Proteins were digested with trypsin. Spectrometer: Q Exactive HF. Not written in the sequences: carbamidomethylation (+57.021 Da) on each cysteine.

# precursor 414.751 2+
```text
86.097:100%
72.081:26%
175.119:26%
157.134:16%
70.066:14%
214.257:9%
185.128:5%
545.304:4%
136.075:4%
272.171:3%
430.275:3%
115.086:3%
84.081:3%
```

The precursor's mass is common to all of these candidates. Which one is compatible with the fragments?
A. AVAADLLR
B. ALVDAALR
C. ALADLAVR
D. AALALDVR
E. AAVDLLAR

It is B, ALVDAALR.

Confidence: 0.99
Fragment assignments: y1 at 175.119 | y4 at 430.275 | y5 at 545.304 | b2 at 185.128 | a2 at 157.134 | immonium V at 72.081 | immonium L/I at 86.097